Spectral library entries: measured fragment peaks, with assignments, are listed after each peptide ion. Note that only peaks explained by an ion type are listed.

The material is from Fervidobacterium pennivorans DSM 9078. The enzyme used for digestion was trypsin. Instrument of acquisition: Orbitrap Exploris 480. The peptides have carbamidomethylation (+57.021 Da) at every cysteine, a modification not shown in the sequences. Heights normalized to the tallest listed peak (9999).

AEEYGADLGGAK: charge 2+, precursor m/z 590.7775
m=129.066 i=516 = internal GA
m=129.102 i=1512 = y1-H2O
m=130.086 i=475 = y1-NH3
m=136.076 i=2245 = Y immonium
m=147.113 i=1044 = y1
m=171.112 i=267 = internal LG
m=173.092 i=8534 = a2
m=201.087 i=9999 = b2
m=218.150 i=417 = y2
m=221.093 i=379 = internal YG
m=231.098 i=452 = internal EE-CO
m=241.081 i=379 = internal EE-H2O
m=244.091 i=777 = internal GAD
m=258.145 i=283 = y3-NH3
m=259.092 i=814 = internal EE
m=275.172 i=1276 = y3
m=302.135 i=239 = a3
m=330.128 i=2370 = b3
m=332.193 i=2494 = y4
m=407.158 i=497 = internal YGAD
m=426.221 i=249 = y9^2+
m=445.276 i=2920 = y5
m=560.304 i=1701 = y6
m=631.342 i=1472 = y7
m=670.350 i=223 = y8-H2O
m=688.362 i=7001 = y8
m=834.390 i=226 = y9-NH3
m=851.425 i=5576 = y9
m=962.452 i=1339 = y10-H2O
m=980.467 i=3183 = y10
m=1091.508 i=260 = y11-H2O
Estimated confidence: very high

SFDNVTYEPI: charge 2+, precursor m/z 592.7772
m=120.080 i=1148 = F immonium
m=132.102 i=694 = y1
m=136.075 i=1359 = Y immonium
m=186.124 i=174 = internal NV-CO
m=207.113 i=1566 = a2
m=214.117 i=169 = internal NV
m=229.154 i=9999 = y2
m=230.077 i=545 = internal DN
m=235.107 i=754 = b2
m=237.123 i=544 = internal TY-CO
m=263.102 i=166 = internal FD
m=265.117 i=521 = internal TY
m=293.113 i=262 = internal YE
m=329.145 i=260 = internal DNV
m=340.185 i=202 = y3-H2O
m=350.135 i=381 = b3
m=377.146 i=215 = internal FDN
m=394.161 i=267 = internal TYE
m=430.192 i=169 = internal DNVT
m=446.165 i=130 = b4-H2O
m=447.155 i=143 = b4-NH3
m=464.176 i=451 = b4
m=535.250 i=163 = a5
m=545.237 i=128 = b5-H2O
m=546.220 i=330 = b5-NH3
m=563.245 i=577 = b5
m=646.281 i=134 = b6-H2O
m=647.270 i=247 = b6-NH3
m=809.347 i=152 = b7-H2O
m=810.331 i=141 = b7-NH3
Estimated confidence: very high